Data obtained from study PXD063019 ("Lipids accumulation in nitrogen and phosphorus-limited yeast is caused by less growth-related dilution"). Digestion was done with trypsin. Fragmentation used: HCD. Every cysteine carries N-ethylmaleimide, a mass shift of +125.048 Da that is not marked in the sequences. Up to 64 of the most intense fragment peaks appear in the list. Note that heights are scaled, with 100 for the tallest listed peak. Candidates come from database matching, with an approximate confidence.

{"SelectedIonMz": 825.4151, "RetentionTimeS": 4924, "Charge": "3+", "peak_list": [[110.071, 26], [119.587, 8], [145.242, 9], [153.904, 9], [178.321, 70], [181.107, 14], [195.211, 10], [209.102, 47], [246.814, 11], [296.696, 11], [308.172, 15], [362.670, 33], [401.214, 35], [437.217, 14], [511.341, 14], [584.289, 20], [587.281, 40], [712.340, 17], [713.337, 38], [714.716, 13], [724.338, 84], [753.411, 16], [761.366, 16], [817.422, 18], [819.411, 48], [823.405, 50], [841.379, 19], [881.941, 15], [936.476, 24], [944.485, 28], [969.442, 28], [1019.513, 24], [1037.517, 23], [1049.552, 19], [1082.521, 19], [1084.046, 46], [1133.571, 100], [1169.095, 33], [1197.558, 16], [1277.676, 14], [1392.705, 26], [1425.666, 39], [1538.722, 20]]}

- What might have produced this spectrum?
  #1 HAVEFQEQIDLDLLVHGEPER (99%)

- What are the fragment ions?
  1133.57 y19 2+; 724.34 y6; 823.41 y7; 819.41 precursor-H2O 3+; 209.10 b2; 1084.05 y18 2+; 587.28 y5; 1425.67 b12; 713.34 b12 2+; 401.21 y3; 362.67 y6 2+; 1169.10 y20 2+; 944.49 b16 2+; 969.44 b8; 110.07 imm. H; 1392.71 y12; 936.48 y8; 1019.51 y17 2+; 1037.52 b18 2+; 584.29 b5; 1538.72 b13; 1082.52 b9; 841.38 b7; 817.42 y14 2+; 712.34 b6; 753.41 y13 2+; 761.37 b13-NH3 2+; 1197.56 b10; 308.17 b3; 881.94 y15 2+; 1277.68 y11; 437.22 b4; 181.11 a2

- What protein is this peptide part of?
  5-methyltetrahydropteroyltriglutamate--homocysteine S-methyltransferase (Rt10032_c10g4171, A0A511KL18, Rhodotorula toruloides), residues 478 to 498 (shared; other genes: 3).

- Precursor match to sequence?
  From the calculated m/z, 825.4152, an error of -0.1 ppm follows.

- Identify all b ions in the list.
  b2, b3, b4, b5, b6, b7, b8, b9, b10, b12, b13, b16 and b18.

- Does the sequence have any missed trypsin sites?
  Zero.